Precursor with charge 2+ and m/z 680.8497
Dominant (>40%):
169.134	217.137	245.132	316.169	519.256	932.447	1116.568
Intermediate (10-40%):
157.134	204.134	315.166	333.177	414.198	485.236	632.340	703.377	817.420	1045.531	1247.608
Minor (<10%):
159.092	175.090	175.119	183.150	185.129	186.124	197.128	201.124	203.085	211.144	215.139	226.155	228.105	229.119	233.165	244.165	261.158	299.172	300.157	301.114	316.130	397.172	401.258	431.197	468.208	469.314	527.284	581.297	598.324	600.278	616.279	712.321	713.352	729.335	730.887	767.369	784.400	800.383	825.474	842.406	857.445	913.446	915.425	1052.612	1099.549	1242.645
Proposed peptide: LMAIDNALWEGK
Assignment confidence: near certain, 99%
Close rivals: none found
PTMs: none | Chemical formula: C61H97N15O18S | Theoretical neutral mass: 1359.6857 Da | Precursor error: -0.6 ppm | Bond coverage: 10 of 11 | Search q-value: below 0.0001 | Protein match: O-methyltransferase (omt, O67476) | Protein's organism: Aquifex aeolicus | Observed mass: 1359.685 Da | Order not fixed by the main ion series: G11-K12
Labelled peaks:
y2: 204.13
y3: 333.18
y4: 519.26
y5: 632.34
y6: 703.38
y7: 817.42
y8: 932.45
y9: 1045.53
y10: 1116.57
y11: 1247.61
b2: 245.13
b3: 316.17
y2-H2O: 186.12
y3-H2O: 315.17
y8-NH3: 915.43
y10-NH3: 1099.55
a2: 217.14
int AI-CO: 157.13
int MA-CO: 175.09
int AI: 185.13
int ID-CO: 201.12
int MA: 203.09
int ID: 229.12
int NAL: 299.17
int AID: 300.16
int DNA: 301.11
int WE: 316.13
int AIDN: 414.20
int MAID: 431.20
W immonium: 159.09

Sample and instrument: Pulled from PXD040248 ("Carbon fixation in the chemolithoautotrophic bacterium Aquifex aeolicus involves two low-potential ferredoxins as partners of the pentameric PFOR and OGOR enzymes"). The analysed material came from Aquifex aeolicus. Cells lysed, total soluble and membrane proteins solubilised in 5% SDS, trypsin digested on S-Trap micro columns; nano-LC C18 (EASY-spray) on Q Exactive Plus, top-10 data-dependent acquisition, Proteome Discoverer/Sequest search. The proteins underwent trypsin digestion. Fragmentation by HCD.